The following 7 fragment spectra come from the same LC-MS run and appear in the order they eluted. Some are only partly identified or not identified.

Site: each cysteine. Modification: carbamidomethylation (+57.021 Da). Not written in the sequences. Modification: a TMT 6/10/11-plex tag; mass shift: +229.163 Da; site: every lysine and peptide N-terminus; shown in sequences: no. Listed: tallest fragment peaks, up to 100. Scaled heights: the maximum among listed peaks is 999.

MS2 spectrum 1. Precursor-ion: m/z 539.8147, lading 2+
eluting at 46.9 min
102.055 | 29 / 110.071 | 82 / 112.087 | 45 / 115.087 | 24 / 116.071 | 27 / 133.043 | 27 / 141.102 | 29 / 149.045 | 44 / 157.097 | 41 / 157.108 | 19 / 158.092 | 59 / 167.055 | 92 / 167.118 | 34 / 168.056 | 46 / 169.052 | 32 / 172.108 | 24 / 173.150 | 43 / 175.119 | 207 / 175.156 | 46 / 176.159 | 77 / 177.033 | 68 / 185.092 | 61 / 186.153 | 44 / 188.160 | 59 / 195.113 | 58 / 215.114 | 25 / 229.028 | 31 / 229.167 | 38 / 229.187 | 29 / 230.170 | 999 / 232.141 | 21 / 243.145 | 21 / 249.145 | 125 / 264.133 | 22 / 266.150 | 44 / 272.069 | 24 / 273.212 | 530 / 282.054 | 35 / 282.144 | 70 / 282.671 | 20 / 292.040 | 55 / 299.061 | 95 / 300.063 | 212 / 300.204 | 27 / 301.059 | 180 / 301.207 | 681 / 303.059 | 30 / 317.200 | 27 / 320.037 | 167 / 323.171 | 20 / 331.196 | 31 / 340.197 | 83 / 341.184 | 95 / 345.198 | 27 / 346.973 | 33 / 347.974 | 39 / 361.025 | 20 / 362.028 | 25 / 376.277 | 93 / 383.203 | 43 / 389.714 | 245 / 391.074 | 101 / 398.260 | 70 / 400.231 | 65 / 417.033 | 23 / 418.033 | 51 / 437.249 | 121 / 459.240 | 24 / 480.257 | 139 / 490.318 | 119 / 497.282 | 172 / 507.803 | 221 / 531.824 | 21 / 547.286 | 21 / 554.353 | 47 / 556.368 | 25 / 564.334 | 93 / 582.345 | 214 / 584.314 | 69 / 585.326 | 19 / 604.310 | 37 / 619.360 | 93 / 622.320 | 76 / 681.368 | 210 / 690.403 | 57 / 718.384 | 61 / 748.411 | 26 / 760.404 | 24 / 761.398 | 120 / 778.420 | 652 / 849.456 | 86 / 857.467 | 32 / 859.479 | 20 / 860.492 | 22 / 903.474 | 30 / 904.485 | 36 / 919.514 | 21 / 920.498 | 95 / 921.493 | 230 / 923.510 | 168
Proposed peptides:
  APPSPPAGR: 0.95
Precursor mass error: +1.4 ppm
Measured neutral mass: 1077.615 Da
Annotation:
y1	175.119
y2	232.141
y4	400.231
y5	497.282
y5^2+	249.145
y6	584.314
y7	681.368
y7^2+	341.184
y8	778.420
y8^2+	389.714
b1	301.207
b2	398.260
b4	582.345
y1-H2O	157.108
y1-NH3	158.092
y2-NH3	215.114
y4-NH3	383.203
y5-NH3	480.257
y8-H2O	760.404
y8-NH3	761.398
b4-H2O	564.334
a1	273.212
a4	554.353
int. PS-CO	157.097
int. PP-CO	167.118
int. PS	185.092
int. PP	195.113
int. PPS-H2O	264.133
int. PPA	266.150
int. PPS	282.144
int. PPAG	323.171
int. PPSPPA	547.286
imm. R-NH3	112.087
tag ion	230.170

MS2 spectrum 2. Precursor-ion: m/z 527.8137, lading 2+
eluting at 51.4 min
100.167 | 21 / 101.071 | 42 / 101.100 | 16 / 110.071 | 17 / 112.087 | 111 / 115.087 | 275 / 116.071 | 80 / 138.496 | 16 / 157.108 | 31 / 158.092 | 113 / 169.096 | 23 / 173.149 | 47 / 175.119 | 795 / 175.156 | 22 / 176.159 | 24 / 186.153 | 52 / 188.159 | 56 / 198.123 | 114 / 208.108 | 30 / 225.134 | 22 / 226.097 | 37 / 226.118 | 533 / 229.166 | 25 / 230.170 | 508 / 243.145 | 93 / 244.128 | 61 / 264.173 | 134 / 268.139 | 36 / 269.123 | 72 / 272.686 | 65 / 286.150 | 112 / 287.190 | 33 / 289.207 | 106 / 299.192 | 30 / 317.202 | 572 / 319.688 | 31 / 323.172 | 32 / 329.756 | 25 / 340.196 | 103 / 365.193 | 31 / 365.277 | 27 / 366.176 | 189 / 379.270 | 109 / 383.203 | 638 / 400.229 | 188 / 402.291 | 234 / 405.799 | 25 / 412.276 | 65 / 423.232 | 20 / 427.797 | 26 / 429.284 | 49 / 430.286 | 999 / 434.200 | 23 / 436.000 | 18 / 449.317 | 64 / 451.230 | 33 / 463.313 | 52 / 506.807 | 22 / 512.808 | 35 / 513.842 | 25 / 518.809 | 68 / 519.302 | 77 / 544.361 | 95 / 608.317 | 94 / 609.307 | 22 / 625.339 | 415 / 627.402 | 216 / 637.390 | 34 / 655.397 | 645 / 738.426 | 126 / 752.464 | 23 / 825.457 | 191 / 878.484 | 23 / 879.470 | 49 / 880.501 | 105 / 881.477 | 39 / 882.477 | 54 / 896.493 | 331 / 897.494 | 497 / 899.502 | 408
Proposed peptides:
  SLPQPQR: 0.60
  something unlisted: 0.40
Measured neutral mass: 1053.613 Da
Annotation:
y1	175.119
y3	400.229
y5	625.339
y6	738.426
b1	317.202
b2	430.286
b4	655.397
b6	880.501
y1-H2O	157.108
y1-NH3	158.092
y2-NH3	286.150
y3-NH3	383.203
y5-NH3	608.317
b2-H2O	412.276
b4-H2O	637.390
a1	289.207
a2	402.291
a4	627.402
parent-H2O^2+	518.809
parent-NH3^2+	519.302
int. PQ-CO	198.123
int. PQ	226.118
int. PQP	323.172
int. PQPQ	451.230
imm. Q	101.071
imm. R-NH3	112.087
tag ion	230.170

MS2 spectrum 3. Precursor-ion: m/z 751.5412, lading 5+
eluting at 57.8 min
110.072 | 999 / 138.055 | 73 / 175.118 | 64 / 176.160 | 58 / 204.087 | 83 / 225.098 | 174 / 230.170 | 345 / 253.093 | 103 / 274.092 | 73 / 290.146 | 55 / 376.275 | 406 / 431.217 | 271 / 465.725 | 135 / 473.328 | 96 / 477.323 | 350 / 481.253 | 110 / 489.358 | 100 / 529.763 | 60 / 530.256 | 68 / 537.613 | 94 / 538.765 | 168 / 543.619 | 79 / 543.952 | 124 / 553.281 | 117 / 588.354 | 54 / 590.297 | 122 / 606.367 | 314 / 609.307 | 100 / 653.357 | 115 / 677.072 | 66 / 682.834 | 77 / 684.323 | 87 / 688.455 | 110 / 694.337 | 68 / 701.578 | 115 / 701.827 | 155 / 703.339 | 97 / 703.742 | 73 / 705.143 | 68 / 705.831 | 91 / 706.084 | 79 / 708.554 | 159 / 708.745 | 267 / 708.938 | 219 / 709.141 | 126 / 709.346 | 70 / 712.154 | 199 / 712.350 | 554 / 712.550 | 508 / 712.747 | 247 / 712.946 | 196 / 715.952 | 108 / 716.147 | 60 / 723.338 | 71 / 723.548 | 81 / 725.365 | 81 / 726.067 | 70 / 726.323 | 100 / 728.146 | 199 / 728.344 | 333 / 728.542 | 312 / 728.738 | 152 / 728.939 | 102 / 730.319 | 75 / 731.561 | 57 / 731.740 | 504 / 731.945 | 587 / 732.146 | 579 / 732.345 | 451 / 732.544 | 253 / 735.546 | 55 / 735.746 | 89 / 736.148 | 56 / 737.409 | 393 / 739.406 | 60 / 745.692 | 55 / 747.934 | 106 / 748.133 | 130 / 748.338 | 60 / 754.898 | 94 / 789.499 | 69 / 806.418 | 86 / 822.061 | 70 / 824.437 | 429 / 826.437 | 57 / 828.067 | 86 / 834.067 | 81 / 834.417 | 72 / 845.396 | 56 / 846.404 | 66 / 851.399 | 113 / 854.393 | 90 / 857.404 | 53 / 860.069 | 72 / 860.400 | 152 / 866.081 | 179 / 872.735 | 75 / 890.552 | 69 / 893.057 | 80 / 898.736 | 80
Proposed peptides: no reliable match
Measured neutral mass: 3752.670 Da

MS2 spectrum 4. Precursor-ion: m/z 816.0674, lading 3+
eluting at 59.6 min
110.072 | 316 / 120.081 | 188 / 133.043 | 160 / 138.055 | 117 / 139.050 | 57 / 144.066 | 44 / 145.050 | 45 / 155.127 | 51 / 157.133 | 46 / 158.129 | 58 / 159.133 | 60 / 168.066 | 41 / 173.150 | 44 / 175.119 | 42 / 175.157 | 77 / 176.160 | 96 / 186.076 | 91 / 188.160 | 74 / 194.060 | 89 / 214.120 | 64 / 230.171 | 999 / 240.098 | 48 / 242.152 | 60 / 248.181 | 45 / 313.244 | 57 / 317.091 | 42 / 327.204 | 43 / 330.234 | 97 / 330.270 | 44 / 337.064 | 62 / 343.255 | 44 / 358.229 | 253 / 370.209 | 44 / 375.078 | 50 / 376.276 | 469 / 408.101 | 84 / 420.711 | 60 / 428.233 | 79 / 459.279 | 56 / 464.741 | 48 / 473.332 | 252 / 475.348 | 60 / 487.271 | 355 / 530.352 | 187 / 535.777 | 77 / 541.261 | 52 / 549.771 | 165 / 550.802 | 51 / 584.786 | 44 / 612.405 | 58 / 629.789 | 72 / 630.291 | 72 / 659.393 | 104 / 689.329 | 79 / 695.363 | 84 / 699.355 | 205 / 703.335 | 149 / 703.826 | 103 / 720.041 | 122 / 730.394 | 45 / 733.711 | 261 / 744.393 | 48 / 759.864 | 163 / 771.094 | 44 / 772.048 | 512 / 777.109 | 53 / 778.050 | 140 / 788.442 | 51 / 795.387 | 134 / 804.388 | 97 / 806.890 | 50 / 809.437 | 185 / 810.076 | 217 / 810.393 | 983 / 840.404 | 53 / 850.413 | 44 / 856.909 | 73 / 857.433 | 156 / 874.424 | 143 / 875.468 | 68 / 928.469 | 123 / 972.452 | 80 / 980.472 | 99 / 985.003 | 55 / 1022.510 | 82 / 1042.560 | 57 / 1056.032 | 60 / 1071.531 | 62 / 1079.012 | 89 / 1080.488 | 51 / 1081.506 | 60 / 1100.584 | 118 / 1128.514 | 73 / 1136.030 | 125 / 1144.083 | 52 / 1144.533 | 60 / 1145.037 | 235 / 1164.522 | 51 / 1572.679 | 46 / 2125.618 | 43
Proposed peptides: not identified
Measured neutral mass: 2445.180 Da

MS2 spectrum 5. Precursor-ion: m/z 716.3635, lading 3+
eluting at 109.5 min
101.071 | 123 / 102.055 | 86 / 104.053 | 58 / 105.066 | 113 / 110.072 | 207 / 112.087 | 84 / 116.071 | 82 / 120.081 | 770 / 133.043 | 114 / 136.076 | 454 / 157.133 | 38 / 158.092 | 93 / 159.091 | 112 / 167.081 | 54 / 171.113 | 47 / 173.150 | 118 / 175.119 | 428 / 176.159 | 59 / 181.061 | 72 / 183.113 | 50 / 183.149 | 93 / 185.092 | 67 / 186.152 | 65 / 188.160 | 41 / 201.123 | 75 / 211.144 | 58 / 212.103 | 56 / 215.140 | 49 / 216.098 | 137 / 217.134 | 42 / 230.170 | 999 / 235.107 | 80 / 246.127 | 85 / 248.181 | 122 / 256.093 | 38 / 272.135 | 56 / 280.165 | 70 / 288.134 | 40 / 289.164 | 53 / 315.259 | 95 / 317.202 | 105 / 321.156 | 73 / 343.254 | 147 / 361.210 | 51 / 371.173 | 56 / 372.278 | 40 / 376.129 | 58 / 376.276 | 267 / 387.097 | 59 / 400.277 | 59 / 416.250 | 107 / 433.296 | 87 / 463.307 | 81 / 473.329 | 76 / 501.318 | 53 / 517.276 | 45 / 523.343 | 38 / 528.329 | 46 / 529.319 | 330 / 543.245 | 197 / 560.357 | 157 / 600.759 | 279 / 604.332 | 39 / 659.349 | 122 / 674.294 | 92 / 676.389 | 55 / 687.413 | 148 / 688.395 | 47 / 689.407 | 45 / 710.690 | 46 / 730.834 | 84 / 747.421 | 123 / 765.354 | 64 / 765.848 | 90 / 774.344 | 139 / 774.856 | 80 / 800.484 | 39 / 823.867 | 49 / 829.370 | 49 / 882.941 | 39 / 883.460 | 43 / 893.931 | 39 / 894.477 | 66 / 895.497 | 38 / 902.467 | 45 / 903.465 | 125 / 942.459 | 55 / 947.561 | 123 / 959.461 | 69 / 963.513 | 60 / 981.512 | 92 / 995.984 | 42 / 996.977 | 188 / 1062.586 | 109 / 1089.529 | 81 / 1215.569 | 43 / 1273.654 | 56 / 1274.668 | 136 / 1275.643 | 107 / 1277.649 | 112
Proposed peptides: no peptide assigned
Measured neutral mass: 2146.069 Da

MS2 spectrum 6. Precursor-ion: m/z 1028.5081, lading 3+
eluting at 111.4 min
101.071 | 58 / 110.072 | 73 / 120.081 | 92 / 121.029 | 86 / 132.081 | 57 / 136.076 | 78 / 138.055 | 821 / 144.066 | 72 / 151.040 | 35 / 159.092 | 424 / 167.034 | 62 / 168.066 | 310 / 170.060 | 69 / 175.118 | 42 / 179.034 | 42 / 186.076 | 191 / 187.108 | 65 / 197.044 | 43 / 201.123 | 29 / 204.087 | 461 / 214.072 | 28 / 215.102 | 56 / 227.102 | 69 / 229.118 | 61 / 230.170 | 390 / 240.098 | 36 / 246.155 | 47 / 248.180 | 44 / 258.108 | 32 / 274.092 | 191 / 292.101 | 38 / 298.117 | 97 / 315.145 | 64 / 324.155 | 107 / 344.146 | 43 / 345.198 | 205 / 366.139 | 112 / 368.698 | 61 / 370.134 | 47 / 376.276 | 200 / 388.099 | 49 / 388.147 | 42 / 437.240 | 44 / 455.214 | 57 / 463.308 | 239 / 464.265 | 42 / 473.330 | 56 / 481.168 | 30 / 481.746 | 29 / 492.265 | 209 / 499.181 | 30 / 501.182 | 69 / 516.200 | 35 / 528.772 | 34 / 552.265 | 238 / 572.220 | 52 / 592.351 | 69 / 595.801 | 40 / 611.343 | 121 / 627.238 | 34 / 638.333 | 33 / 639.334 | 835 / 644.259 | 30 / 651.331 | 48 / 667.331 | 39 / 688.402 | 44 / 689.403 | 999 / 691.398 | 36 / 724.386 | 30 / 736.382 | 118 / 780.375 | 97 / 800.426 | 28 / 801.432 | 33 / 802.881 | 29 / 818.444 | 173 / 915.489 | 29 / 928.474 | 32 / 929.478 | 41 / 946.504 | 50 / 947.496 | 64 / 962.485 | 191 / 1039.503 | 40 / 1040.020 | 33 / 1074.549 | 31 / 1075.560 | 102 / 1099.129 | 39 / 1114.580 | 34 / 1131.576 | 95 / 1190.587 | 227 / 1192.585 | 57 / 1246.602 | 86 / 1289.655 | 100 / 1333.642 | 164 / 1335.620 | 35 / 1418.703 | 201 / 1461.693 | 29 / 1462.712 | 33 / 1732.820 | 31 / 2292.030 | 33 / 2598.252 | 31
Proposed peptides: no reliable match
Measured neutral mass: 3082.502 Da

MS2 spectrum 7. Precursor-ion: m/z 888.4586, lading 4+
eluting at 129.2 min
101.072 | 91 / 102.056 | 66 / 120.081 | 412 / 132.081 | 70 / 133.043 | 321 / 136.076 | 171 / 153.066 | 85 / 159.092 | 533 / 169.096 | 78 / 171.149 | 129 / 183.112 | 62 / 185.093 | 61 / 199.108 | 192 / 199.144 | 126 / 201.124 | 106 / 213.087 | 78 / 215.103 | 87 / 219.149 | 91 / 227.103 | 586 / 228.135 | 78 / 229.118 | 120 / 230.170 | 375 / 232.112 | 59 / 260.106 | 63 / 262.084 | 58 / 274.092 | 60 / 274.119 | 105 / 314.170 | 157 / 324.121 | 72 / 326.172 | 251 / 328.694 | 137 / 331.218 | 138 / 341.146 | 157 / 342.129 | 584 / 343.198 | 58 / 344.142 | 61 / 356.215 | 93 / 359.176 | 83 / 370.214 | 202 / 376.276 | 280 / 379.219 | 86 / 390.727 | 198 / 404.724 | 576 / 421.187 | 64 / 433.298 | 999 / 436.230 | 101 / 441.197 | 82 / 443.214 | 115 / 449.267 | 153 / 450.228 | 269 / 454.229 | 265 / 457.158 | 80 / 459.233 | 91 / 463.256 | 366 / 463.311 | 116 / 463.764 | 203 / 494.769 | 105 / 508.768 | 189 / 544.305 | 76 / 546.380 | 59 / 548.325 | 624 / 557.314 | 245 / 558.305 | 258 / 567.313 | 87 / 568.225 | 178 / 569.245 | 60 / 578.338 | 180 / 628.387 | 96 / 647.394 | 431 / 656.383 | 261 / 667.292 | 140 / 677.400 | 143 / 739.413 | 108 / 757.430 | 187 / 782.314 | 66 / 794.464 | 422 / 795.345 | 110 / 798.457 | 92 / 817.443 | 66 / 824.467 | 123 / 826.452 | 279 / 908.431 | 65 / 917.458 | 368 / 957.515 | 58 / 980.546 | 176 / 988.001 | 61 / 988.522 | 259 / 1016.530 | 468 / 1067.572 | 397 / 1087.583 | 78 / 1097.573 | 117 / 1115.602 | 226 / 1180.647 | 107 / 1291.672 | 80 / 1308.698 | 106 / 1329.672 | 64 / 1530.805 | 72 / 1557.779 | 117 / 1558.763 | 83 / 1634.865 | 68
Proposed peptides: unidentified
Measured neutral mass: 3549.805 Da

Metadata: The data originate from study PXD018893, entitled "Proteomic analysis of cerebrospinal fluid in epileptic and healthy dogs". Sample organism: Canis lupus familiaris. Sample details: material: cerebrospinal fluid. Enzyme used for proteolysis: trypsin. The experiment used Q Exactive Plus as its mass spectrometer.